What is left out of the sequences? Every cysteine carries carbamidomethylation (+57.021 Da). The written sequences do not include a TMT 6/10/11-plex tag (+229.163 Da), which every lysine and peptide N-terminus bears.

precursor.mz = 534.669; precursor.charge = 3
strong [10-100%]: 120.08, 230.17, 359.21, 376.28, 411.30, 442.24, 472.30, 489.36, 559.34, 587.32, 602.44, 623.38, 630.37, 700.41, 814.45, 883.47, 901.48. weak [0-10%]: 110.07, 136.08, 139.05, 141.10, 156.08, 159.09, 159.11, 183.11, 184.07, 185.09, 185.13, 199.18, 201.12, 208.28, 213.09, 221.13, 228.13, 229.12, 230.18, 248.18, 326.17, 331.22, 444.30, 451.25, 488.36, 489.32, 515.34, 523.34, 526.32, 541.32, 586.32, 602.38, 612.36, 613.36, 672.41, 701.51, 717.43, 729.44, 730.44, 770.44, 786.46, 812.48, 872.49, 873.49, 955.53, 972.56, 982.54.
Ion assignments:
y1 +K	376.28
y2 +L	489.36
y3 +L	602.44
y4 +V	701.51
b1 +E	359.21
b2 +L	472.30
b3 +D	587.32
b4 +L	700.41
b5 +N	814.45
b6 +S	901.48
b6-H2O	883.47
b7-H2O	982.54
a1	331.22
a2	444.30
a4	672.41
a5	786.46
a6	873.49
internal LD-CO	201.12
internal LN	228.13
internal LD	229.12
cleaved tag	230.17
Peptide candidates: {"ELDLNSVLLK": "firm"}
PTMs: only the fixed ones; Elemental formula: C67[13C]8H130N14[15N]2O21; Explained intensity: 66%; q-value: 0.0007; Protein's organism: Homo sapiens; Precursor neutral mass: 1600.985 Da

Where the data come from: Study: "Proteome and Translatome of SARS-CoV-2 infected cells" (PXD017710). This sample is of Homo sapiens origin. Conditions of this sample: run type: fraction series; material: cells; fraction: 5. Enzyme: trypsin. Data were collected with HCD fragmentation on Q Exactive HF.